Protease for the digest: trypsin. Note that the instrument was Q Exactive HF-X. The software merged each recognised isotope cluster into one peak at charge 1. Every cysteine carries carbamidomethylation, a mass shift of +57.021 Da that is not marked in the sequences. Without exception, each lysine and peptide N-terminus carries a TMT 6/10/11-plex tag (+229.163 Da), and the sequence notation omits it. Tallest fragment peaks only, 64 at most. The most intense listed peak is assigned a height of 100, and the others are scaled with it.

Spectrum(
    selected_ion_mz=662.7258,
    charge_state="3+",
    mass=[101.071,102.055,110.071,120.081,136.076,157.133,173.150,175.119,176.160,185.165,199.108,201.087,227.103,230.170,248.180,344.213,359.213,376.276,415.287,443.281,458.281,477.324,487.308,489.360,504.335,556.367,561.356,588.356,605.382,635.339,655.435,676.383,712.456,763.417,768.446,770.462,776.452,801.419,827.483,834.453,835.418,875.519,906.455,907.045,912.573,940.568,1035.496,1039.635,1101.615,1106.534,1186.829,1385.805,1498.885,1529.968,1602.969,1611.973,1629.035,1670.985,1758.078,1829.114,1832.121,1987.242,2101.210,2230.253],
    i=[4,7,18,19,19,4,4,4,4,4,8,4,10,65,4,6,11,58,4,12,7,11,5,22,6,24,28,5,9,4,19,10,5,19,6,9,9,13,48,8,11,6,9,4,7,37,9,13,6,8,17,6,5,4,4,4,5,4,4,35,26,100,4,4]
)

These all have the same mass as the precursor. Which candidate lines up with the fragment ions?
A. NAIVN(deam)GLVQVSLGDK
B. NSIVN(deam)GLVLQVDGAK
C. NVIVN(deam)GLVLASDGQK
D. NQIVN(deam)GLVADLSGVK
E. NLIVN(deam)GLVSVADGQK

The answer is C. Match counts for b and y ions: 2 for A, 3 for B, 14 for C, 2 for D and 5 for E.

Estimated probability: 0.99
Peak annotations: y1 at 376.276, y2 at 504.335, y3 at 561.356, y4 at 676.383, y5 at 763.417, y6 at 834.453, b1 at 344.213, b2 at 443.281, b3 at 556.367, b4 at 655.435, b5 at 770.462, b6 at 827.483, b7 at 940.568, b8 at 1039.635, y2-NH3 at 487.308, a2 at 415.287, a7 at 912.573, imm Q at 101.071, whole tag at 230.170